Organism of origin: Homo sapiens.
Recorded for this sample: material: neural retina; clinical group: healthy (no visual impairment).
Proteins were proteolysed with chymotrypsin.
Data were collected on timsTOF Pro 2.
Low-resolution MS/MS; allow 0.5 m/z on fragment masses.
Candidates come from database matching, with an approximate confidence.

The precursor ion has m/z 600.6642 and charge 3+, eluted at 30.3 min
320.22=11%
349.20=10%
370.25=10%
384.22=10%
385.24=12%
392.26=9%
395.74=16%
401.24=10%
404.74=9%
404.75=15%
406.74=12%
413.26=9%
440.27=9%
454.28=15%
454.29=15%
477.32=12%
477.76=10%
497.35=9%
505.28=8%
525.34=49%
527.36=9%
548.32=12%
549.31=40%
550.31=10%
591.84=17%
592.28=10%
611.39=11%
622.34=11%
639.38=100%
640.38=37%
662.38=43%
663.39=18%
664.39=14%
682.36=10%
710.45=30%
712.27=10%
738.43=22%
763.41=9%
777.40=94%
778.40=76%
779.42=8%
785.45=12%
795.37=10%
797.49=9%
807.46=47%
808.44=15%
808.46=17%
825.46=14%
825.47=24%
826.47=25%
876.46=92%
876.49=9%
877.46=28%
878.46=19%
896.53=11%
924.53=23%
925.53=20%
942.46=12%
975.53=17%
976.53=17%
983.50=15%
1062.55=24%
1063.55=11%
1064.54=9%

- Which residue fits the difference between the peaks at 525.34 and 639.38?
  The gap is 114.04, which matches asparagine (N), residue mass 114.04.

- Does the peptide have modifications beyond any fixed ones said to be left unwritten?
  Yes, the peptide carries carbamidomethylation on C14.

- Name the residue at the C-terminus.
  Leucine or isoleucine, written L/I.

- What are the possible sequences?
  1. RVPTANVSVVDLTC[+57.0215]RL - 99%

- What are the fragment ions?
  549.31 is y4 | 662.38 is y5 | 777.40 is y6 | 876.46 is y7 | 975.53 is y8 | 1062.55 is y9 | 454.28 is b4 | 525.34 is b5 | 639.38 is b6 | 320.22 is b6 2+ | 738.43 is b7 | 825.47 is b8 | 413.26 is b8 2+ | 924.53 is b9 | 622.34 is b6-NH3 | 807.46 is b8-H2O | 497.35 is a5 | 611.39 is a6 | 710.45 is a7 | 550.31 is y4 iso1 | 640.38 is b6 iso1 | 663.39 is y5 iso1 | 808.44 is b8-H2O iso1 | 1063.55 is y9 iso1

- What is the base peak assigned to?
  Peak at m/z 639.38, assigned b6: the first 6 residues (RVPTAN), charge 1+.

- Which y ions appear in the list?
  y4, y5, y6, y7, y8 and y9.

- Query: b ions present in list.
  b4, b5, b6, b7, b8 and b9.